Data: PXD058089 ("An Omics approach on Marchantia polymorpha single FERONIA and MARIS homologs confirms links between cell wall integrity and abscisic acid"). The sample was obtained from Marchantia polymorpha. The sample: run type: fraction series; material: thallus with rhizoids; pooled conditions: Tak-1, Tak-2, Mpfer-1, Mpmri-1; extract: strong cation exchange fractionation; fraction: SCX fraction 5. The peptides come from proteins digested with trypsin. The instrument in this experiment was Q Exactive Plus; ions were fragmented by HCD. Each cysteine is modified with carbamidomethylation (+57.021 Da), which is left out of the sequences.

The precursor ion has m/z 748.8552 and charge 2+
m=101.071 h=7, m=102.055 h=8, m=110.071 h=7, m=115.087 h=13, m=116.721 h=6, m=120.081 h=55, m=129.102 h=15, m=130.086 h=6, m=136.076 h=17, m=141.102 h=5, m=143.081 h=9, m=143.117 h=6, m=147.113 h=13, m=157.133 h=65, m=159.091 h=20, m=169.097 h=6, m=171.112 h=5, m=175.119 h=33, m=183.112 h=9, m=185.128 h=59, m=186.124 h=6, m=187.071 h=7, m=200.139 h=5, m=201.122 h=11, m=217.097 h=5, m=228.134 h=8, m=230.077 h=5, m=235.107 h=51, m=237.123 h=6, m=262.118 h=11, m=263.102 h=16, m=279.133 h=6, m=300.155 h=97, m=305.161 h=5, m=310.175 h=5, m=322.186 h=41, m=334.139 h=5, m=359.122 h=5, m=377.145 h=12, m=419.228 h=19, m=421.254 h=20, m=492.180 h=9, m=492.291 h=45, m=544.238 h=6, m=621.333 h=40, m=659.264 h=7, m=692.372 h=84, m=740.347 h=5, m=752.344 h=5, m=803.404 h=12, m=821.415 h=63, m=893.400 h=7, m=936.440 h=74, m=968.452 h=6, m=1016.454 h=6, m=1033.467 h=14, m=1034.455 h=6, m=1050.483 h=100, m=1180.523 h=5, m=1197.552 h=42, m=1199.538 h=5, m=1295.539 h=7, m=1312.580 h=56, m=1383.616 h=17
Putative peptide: LADFNDEAEAVFR
Probability correct: 0.99
PTMs: none | Chemical formula: C66H97N17O23 | Intensity explained: 79% | Cleavages seen: 12 of 12 | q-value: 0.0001 | Observed mass: 1495.696 Da | Order not shown by the fragments: none
Ion assignments: 102.055 (imm E), 120.081 (imm F), 143.117 (internal-AV-CO), 157.133 (a2), 171.112 (internal-AV), 175.119 (y1), 185.128 (b2), 187.071 (internal-AD), 230.077 (internal-ND), 235.107 (internal-DF-CO), 262.118 (internal-FN), 263.102 (internal-DF), 300.155 (b3), 305.161 (y2-NH3), 322.186 (y2), 334.139 (internal-ADF), 359.122 (internal-NDE), 377.145 (internal-DFN), 421.254 (y3), 492.291 (y4), 544.238 (b5-NH3), 621.333 (y5), 659.264 (b6-NH3), 692.372 (y6), 803.404 (y7-H2O), 821.415 (y7), 936.440 (y8), 1050.483 (y9), 1180.523 (y10-NH3), 1197.552 (y10), 1312.580 (y11), 1383.616 (y12)